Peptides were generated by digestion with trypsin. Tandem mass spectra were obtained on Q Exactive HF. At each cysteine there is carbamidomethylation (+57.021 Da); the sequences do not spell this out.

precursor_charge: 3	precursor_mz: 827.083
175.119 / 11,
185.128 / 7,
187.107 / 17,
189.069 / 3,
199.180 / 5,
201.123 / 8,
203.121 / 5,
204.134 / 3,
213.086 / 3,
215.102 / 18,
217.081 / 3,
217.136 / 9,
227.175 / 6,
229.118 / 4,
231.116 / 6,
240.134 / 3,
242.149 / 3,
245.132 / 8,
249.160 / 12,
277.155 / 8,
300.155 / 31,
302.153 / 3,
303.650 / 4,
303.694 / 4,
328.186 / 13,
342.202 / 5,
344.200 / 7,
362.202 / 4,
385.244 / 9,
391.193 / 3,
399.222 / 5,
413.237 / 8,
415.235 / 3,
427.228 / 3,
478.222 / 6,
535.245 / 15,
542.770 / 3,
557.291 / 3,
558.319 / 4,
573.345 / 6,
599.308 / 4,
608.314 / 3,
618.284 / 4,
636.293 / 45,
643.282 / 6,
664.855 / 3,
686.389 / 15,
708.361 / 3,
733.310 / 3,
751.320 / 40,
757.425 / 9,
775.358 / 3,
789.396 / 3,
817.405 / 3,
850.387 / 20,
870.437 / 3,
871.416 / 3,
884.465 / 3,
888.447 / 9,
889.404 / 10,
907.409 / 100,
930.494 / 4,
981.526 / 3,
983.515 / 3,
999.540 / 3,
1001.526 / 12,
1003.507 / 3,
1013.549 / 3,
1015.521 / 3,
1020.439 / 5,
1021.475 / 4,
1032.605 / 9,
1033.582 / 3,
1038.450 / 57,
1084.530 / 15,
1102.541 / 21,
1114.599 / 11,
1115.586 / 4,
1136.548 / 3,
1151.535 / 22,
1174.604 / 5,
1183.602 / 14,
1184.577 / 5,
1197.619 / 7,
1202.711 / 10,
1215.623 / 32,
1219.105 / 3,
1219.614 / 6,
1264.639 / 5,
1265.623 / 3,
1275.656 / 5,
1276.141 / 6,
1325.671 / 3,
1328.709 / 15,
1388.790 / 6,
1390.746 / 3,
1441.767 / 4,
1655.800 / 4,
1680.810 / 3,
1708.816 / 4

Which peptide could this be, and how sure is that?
{"DVIADEKPFSILLMGVDTGSSER": 0.99}

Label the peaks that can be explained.
175.119 -> y1; 391.193 -> y3; 478.222 -> y4; 535.245 -> y5; 636.293 -> y6; 751.320 -> y7; 850.387 -> y8; 907.409 -> y9; 1038.450 -> y10; 1151.535 -> y11; 215.102 -> b2; 328.186 -> b3; 399.222 -> b4; 1102.541 -> b10; 1215.623 -> b11; 608.314 -> b11++; 1328.709 -> b12; 664.855 -> b12++; 618.284 -> y6-H2O; 733.310 -> y7-H2O; 889.404 -> y9-H2O; 1020.439 -> y10-H2O; 1084.530 -> b10-H2O; 542.770 -> b10-H2O++; 1197.619 -> b11-H2O; 599.308 -> b11-H2O++; 187.107 -> a2; 185.128 -> int. IA; 189.069 -> int. MG; 199.180 -> int. IL-CO; 201.123 -> int. SI; 217.081 -> int. DT; 217.136 -> int. LM-CO; 227.175 -> int. IL; 245.132 -> int. LM; 300.155 -> int. IAD; 302.153 -> int. LMG; 415.235 -> int. LLMG

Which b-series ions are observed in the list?
b2, b3, b4, b10, b11 and b12.

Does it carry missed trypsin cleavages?
Missed cleavages: none.

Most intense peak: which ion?
That's y9 at m/z 907.409, in other words the last 9 residues (GVDTGSSER), charge 1+.